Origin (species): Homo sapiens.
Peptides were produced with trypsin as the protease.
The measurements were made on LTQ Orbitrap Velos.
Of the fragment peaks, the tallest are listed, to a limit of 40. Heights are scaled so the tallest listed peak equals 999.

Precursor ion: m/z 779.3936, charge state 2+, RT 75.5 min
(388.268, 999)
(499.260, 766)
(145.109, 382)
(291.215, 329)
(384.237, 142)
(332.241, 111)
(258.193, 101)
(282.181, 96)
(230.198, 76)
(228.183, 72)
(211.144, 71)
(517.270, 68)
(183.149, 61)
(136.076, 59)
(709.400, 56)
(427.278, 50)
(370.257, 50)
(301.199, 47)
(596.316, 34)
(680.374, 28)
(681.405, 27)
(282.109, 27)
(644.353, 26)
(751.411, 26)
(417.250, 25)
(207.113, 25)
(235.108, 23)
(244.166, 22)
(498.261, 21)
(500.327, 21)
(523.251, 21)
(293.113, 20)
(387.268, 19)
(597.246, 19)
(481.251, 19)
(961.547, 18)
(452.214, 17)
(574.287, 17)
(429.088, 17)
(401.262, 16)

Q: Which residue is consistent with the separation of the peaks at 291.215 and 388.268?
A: The gap is 97.053, which matches proline (P), residue mass 97.053.

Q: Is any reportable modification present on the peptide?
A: Yes, namely an iTRAQ 4-plex tag on the N-terminus, phosphorylation on S3 and an iTRAQ 4-plex tag on K11.

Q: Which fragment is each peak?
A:
m/z 291.22: y1 +K[iTRAQ4plex]
m/z 388.27: y2 +P
m/z 680.37: y4 +YE
m/z 751.41: y5 +A
m/z 961.55: y7 +PL
m/z 258.19: b1 +[iTRAQ4plex]-I
m/z 597.25: b4 +GS[Phospho]D
m/z 370.26: y2-H2O
m/z 384.24: b3-H3PO4
m/z 499.26: b4-H3PO4
m/z 596.32: b5-H3PO4
m/z 709.40: b6-H3PO4
m/z 230.20: a1
m/z 183.15: internal PL-CO
m/z 207.11: internal AY-CO
m/z 211.14: internal PL
m/z 235.11: internal AY
m/z 282.18: internal PLA
m/z 293.11: internal YE
m/z 574.29: internal PLAYE
m/z 136.08: imm(Y)
m/z 145.11: cleaved tag

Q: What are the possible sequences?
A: [iTRAQ4plex]-IGS[Phospho]DPLAYEPK[iTRAQ4plex], near certain

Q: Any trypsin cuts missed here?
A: Missed cleavages: none.

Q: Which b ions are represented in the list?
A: b1 and b4.

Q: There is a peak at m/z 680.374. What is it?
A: It is y4 at m/z 680.374: the last 4 residues (YEPK), charge 1+.